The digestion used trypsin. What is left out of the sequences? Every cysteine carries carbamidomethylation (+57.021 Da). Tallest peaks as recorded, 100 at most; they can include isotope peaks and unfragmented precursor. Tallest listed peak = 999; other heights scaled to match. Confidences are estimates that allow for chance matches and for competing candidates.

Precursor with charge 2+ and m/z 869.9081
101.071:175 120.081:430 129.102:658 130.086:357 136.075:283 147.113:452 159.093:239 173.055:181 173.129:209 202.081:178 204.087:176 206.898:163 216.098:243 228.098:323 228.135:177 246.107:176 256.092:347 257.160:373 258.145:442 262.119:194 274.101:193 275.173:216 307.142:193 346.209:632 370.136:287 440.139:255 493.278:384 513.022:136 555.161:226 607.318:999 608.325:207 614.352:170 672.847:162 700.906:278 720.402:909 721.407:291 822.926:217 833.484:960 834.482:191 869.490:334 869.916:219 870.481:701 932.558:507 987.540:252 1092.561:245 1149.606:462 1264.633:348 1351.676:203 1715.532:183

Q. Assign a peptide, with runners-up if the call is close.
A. DGTNSDGCVIINFAQK - secure, 99%

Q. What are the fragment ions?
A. [(101.071, "Imm-Q"), (120.081, "Imm-F"), (129.102, "y1-H2O"), (130.086, "y1-NH3"), (147.113, "y1"), (173.055, "b2"), (202.081, "internal-NS"), (216.098, "internal-TN"), (228.135, "internal-IN"), (246.107, "a3"), (256.092, "b3-H2O"), (257.160, "y2-H2O"), (258.145, "y2-NH3"), (262.119, "internal-NF"), (274.101, "b3"), (275.173, "y2"), (346.209, "y3"), (370.136, "b4-H2O"), (493.278, "y4"), (607.318, "y5"), (608.325, "y5 isotope"), (720.402, "y6"), (721.407, "y6 isotope"), (833.484, "y7"), (834.482, "y7 isotope"), (932.558, "y8"), (1149.606, "y10"), (1264.633, "y11"), (1351.676, "y12")]

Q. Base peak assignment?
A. m/z 607.318 is assigned as y5, that is, the last 5 residues (NFAQK), charge 1+.